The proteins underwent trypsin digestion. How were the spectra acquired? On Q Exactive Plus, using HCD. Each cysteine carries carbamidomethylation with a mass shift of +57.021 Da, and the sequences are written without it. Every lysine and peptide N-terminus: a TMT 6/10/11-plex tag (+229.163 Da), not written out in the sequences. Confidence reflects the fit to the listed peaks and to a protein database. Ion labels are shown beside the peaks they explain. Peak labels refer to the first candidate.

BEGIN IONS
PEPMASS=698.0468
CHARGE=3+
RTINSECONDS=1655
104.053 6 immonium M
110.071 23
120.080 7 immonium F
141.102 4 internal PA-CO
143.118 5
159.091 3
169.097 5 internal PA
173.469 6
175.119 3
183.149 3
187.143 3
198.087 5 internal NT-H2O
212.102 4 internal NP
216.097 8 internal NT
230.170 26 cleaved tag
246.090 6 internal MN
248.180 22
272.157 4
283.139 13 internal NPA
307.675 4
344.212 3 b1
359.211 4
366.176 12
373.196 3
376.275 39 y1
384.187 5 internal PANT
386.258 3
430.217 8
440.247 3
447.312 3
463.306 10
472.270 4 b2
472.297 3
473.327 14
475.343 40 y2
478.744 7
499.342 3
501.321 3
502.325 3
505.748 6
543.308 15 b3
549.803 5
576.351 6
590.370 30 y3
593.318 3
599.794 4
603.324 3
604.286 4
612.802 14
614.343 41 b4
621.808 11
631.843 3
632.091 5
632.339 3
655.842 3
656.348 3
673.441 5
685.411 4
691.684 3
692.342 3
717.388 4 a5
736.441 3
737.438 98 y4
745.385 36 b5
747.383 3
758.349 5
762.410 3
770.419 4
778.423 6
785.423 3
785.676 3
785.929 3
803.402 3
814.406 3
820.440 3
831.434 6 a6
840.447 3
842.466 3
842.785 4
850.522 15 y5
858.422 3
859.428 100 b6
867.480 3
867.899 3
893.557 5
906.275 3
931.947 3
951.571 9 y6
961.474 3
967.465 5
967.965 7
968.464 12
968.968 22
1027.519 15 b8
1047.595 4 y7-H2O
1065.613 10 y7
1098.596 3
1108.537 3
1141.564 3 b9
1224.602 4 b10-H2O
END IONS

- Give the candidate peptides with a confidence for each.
  NQAAMNPANTIFDVK
P(correct): 99%

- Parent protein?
  Ribosome-associated molecular chaperone SSB1 (SSB1, G0SCU5, Chaetomium thermophilum), residues 60 to 74.

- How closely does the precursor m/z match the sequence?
  A theoretical m/z of 698.0469 puts the error at -0.1 ppm.

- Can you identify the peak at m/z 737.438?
  Identity of m/z 737.438: y4 - the last 4 residues (FDVK), charge 1+.